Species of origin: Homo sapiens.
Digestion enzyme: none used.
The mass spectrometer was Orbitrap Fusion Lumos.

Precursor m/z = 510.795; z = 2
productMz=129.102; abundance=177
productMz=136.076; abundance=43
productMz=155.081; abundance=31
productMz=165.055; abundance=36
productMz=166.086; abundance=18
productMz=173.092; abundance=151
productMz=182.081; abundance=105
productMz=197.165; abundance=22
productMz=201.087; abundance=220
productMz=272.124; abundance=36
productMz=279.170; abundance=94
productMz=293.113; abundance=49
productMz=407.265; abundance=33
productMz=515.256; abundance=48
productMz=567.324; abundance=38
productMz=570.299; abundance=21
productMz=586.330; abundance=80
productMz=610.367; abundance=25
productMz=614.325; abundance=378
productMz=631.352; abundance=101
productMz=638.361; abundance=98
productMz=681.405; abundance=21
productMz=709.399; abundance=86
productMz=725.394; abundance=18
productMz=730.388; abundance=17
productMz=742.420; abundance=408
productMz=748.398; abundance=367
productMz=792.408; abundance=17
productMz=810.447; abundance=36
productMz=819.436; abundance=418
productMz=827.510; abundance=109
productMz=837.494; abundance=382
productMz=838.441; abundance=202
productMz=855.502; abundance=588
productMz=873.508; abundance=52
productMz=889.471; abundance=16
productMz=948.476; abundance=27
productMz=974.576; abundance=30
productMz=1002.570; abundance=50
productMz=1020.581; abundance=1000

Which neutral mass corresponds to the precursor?
Take the m/z, subtract 1.00728, multiply what remains by 2, and you get 1019.575 Da.

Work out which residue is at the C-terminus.
It is phenylalanine (F).

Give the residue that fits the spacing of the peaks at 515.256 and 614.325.
A gap of 99.069 fits valine (V), residue mass 99.068.

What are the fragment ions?
y1 +F 166.086 | y2 +L 279.170 | y3 +K 407.265 | b5 515.256 | b6 +V 614.325 | b7 +K 742.420 | b8 +L 855.502 | b7-NH3 725.394 | b8-H2O 837.494 | a6 586.330 | a8 827.510 | precursor 1020.581

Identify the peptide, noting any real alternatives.
REAGTVKLF [99%]
Probable second peptide in the scan: AEAPRLAEY [z=2] - y1 182.081 | b2 201.087 | b3 272.124 | b6 638.361 | b7 709.399 | y6 748.398 | y7 819.436 | b8 838.441 | y8 948.476